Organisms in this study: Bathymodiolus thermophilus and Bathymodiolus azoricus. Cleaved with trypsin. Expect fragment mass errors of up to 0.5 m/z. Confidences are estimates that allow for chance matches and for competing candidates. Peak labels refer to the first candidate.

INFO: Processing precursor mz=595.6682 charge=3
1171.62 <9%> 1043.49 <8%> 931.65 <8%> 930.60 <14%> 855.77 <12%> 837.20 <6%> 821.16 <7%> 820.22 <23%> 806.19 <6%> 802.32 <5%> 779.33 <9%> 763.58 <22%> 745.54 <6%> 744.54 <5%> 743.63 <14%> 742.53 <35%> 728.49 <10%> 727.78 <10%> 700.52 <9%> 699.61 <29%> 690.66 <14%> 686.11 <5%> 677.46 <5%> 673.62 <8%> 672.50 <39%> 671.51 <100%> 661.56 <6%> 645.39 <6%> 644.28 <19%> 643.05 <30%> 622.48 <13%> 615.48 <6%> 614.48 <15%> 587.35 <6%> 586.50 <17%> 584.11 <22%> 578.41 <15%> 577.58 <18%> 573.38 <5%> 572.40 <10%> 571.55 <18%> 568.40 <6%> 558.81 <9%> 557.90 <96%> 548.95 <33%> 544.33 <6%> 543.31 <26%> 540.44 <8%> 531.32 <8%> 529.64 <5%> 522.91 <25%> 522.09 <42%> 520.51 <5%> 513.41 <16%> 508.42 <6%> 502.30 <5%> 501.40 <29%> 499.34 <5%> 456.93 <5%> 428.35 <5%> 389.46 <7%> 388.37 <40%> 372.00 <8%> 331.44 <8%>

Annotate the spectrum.
372.00 is y8++; 388.37 is y4; 389.46 is y4 isotope; 428.35 is y9++; 456.93 is b8-H2O++; 501.40 is y5; 502.30 is y5 isotope; 513.41 is b9-H2O++; 522.09 is b9++; 543.31 is b4; 544.33 is b4 isotope; 548.95 is b10-H2O++; 557.90 is b10++; 571.55 is y12++; 577.58 is b11-H2O++; 586.50 is b11++; 614.48 is y6; 615.48 is y6 isotope; 643.05 is b12++; 671.51 is y7; 672.50 is y7 isotope; 686.11 is y14++; 690.66 is b13-H2O++; 699.61 is b13++; 742.53 is y8; 743.63 is y8 isotope; 745.54 is b6; 763.58 is b15++; 779.33 is y15++; 802.32 is b7; 820.22 is b16++; 855.77 is y9; 930.60 is b8; 931.65 is b8 isotope; 1043.49 is b9; 1171.62 is b11

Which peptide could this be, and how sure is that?
1. LDWQTTGQLAGLLGAIK	almost certain, 99%

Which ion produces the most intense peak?
m/z 671.51 is labelled y7, which refers to the last 7 residues (GLLGAIK), charge 1+.

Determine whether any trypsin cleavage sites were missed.
It has none.